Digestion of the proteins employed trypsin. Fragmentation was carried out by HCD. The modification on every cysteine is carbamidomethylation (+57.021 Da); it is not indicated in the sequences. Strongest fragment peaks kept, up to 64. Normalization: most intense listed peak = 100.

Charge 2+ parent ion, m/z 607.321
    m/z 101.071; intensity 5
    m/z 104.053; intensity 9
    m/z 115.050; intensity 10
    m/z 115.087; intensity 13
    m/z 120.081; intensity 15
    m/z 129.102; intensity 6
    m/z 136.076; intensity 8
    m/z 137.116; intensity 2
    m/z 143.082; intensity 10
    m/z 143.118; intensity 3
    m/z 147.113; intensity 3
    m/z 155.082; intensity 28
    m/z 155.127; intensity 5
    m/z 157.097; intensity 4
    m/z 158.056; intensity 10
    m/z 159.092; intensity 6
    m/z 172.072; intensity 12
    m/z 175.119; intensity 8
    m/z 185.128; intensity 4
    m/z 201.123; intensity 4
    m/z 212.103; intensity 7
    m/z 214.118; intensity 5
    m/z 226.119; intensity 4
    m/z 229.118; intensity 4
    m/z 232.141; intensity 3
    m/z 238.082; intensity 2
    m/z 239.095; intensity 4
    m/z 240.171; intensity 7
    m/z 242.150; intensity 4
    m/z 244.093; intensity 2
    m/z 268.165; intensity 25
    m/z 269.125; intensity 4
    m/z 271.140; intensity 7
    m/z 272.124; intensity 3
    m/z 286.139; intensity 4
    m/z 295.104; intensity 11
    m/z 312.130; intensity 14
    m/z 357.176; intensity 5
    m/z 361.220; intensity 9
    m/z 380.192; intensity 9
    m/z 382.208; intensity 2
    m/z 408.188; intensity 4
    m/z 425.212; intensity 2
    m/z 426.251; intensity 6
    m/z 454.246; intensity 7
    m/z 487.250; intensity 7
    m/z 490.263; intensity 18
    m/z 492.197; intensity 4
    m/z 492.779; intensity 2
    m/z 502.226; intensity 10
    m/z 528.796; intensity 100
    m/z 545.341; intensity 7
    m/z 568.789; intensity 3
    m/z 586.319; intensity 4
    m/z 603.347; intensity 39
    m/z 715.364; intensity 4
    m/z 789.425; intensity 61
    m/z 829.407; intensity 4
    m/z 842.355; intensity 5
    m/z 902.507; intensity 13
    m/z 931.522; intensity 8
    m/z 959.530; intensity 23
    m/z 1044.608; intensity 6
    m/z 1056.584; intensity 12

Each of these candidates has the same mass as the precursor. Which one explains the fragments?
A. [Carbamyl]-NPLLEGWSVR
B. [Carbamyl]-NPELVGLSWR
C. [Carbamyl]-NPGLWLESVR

C; [Carbamyl]-NPGLWLESVR.

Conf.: very strong, 99%
Peaks accounted for: int. PG (155.082); b_1 (158.056); imm(W) (159.092); y_1 (175.119); b_2-NH3 (238.082); int. PGL (268.165); b_3-NH3 (295.104); b_3 (312.130); y_3 (361.220); b_4-NH3 (408.188); b_4 (425.212); int. PGLW (454.246); y_4 (490.263); y_9++ (528.796); y_5-NH3 (586.319); y_5 (603.347); y_6 (789.425); y_7 (902.507); y_8 (959.530); y_9 (1056.584)